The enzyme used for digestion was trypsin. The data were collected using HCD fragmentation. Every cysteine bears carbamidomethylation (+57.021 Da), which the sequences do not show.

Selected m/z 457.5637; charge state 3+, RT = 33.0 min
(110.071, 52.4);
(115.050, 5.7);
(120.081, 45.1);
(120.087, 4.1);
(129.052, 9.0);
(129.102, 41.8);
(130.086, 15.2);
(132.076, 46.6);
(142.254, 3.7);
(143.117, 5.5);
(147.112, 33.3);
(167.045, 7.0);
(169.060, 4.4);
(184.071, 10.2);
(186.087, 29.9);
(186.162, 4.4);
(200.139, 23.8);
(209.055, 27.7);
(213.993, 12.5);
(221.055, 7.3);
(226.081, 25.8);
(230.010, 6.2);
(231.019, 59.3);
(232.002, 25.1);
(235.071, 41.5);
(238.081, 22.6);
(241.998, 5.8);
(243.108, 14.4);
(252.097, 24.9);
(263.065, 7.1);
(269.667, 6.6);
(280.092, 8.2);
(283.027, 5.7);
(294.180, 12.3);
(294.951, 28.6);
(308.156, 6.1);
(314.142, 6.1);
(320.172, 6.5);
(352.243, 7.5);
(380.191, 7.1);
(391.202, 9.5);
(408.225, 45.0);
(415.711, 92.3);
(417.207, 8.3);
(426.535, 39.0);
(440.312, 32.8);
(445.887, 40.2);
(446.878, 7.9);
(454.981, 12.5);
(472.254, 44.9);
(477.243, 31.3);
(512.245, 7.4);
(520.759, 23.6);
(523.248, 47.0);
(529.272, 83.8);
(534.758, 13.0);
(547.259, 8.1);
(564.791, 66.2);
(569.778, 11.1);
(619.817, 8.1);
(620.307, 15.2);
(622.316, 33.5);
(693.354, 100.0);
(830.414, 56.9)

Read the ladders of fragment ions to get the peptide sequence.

Precursor: m/z 457.5637; charge: 3+; neutral mass: 1369.669 Da.

Start at 19.018 (water plus a proton) and follow the y series from the C-terminus:
y1 147.112: +128.094 = K
y2 294.180: +147.068 = F
y3 408.225: +114.045 = N
y4 523.248: +115.023 = D
y5 622.316: +99.068 = V
y6 693.354: +71.038 = A
y7 830.414: +137.060 = H
What remains between the final y ion and the whole peptide (MH+)? 540.26 = an open gap

With a proton (1.007) as the starting point, the b ladder from the N-terminus reads:
b2 243.108: +242.101 = maybe N + Q; order not shown
b3 314.142: +71.034 = A

From b 314.142, y 830.414 and the neutral mass: 227.13 = maybe A + R, or L/I + N, or Q + V; order not shown

That gives <242.101>A<227.13>HAVDNFK; these steps do not settle the rest.

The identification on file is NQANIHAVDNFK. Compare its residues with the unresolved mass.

NQ accounts for the 242.101 gap (calc. 242.102).
NI accounts for the 227.13 gap (calc. 227.127).
The whole peptide comes to 1369.674 Da, against 1369.669 measured.

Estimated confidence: confident, 99%
Matched peaks: imm(H) (110.07), imm(F) (120.08), y1-H2O (129.10), y1-NH3 (130.09), y1 (147.11), int. AN (186.09), b2-NH3 (226.08), b2 (243.11), y2 (294.18), b3 (314.14), y3-NH3 (391.20), y3 (408.23), y7++ (415.71), y8++ (472.25), y9-NH3++ (520.76), y4 (523.25), y9++ (529.27), y10++ (564.79), y11-H2O++ (619.82), y11-NH3++ (620.31), y5 (622.32), y6 (693.35), y7 (830.41)